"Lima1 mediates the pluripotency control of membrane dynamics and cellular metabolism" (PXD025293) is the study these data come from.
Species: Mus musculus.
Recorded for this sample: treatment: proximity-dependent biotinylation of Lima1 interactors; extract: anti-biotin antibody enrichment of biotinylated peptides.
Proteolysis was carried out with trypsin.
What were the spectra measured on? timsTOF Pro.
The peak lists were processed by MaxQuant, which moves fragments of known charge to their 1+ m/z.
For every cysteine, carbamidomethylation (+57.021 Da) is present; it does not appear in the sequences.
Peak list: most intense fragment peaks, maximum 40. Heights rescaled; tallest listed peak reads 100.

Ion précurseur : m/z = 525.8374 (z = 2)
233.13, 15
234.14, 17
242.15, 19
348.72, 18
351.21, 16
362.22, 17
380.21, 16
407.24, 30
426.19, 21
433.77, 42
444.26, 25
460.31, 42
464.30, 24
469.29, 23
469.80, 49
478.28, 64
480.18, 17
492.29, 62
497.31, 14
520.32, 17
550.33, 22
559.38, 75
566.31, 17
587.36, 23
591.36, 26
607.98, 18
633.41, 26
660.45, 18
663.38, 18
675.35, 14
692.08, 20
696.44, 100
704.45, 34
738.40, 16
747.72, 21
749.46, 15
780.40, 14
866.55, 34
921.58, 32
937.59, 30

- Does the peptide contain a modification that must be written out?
  Nope.

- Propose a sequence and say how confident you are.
  LAGLHVLLSK
Match confidence: firm, 99%

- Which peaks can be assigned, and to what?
  696.44 (y_6), 559.38 (y_5), 492.29 (b_5), 433.77 (y_8 2+), 460.31 (y_4), 866.55 (y_8), 704.45 (b_7), 937.59 (y_9), 407.24 (int(GLHV)), 591.36 (b_6), 469.29 (y_9 2+), 242.15 (b_3), 348.72 (y_6 2+)